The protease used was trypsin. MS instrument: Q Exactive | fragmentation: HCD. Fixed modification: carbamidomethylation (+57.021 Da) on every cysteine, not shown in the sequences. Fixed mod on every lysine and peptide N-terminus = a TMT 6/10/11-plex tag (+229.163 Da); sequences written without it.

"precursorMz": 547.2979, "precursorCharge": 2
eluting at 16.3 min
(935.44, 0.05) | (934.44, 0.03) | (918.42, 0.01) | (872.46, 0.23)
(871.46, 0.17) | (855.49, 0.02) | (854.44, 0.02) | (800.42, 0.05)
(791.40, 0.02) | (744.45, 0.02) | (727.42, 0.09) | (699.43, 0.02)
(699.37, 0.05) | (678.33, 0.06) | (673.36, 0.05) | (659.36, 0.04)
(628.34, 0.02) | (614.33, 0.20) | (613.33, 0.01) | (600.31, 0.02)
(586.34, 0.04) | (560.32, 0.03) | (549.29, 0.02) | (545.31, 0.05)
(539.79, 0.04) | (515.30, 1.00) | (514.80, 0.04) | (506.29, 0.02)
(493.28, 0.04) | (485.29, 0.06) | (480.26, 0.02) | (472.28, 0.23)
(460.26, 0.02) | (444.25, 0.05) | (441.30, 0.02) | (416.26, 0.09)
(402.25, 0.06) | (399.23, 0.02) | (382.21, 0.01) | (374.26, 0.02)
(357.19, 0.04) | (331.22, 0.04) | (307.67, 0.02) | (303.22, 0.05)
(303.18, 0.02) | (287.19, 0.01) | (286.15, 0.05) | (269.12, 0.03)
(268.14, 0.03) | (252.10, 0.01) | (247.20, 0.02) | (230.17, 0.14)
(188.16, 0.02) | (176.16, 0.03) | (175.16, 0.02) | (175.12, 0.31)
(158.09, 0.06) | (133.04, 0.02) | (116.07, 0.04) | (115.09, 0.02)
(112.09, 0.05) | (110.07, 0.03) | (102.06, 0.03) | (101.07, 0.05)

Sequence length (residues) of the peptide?
Peptide length = 7 residues.

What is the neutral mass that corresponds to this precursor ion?
Mass (neutral) 1092.581 Da, computed as (m/z − 1.00728) × 2.

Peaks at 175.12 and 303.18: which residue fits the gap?
The residue matching the gap of 128.06 is glutamine (Q), residue mass 128.06.

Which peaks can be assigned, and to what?
101.07: imm(Q), 102.06: imm(E), 112.09: imm(R-NH3), 158.09: y1-NH3, 175.12: y1, 230.17: whole tag, 286.15: y2-NH3, 303.18: y2, 303.22: a1, 331.22: b1, 374.26: a2, 399.23: y3-NH3, 402.25: b2, 416.26: y3, 485.29: b3-CH4SO, 515.30: prec-CH4SO++, 545.31: y4, 549.29: b3, 614.33: b4-CH4SO, 628.34: y5-CH4SO, 678.33: b4, 699.37: y6-CH4SO, 727.42: b5-CH4SO

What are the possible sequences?
TAM(+15.99)ELQR
How sure: confident, 99%

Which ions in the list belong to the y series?
y1, y2, y3 and y4.

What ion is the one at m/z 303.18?
The ion y2 accounts for m/z 303.18: the last 2 residues (QR), charge 1+.